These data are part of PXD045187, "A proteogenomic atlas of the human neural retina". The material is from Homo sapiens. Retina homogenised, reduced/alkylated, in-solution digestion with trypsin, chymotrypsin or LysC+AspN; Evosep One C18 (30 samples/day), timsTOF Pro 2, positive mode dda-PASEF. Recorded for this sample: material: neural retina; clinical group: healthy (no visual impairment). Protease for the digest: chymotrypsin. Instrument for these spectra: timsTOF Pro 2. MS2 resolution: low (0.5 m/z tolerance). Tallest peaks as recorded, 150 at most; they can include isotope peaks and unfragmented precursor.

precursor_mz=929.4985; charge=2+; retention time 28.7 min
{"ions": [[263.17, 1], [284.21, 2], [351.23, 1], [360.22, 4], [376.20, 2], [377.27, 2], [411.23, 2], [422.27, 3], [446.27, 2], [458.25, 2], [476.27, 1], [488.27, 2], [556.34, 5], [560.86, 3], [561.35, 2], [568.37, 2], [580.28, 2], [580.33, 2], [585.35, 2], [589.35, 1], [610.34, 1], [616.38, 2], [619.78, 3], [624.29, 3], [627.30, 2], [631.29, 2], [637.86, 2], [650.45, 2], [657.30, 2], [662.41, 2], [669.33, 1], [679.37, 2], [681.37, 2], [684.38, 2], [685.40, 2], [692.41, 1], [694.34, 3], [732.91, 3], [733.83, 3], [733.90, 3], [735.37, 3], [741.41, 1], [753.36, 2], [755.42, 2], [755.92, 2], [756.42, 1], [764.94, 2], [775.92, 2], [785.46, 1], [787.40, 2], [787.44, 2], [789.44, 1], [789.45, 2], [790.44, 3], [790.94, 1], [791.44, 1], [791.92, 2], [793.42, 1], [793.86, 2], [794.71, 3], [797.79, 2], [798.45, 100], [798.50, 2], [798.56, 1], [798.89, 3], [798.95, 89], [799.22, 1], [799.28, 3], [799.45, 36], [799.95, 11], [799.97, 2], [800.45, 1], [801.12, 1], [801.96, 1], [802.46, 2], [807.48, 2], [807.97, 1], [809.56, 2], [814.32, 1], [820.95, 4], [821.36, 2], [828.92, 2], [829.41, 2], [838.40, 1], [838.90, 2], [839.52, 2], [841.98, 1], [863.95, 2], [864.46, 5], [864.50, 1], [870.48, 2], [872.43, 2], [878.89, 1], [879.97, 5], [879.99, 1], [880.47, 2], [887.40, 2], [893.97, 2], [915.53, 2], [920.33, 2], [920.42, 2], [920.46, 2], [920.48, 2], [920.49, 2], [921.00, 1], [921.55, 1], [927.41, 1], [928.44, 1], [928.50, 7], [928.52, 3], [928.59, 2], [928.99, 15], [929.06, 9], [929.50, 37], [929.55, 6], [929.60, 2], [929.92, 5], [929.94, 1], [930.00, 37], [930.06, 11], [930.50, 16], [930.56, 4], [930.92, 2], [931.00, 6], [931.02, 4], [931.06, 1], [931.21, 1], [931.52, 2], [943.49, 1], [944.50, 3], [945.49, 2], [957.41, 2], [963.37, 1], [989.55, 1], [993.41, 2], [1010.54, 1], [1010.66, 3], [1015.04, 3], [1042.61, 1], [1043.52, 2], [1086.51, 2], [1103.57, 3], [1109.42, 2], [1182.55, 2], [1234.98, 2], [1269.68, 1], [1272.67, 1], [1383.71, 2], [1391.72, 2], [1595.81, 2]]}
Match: VYPPVGAASTPTKLQESL
ID confidence: very strong
Modified residues: none
Formula: C84H136N20O27
Theoretical neutral mass: 1856.9884 Da
From protein: S-arrestin (SAG, P10523)
Location: 94-111
Organism: Homo sapiens
Fragment ions:
m/z 360.22: b(3)+
m/z 458.25: y(4)-H2O+
m/z 556.34: b(5)+
m/z 585.35: a(6)+
m/z 684.38: b(7)+
m/z 798.45: y(16)++
m/z 879.97: y(17)++
m/z 915.53: y(8)+
m/z 1103.57: y(10)+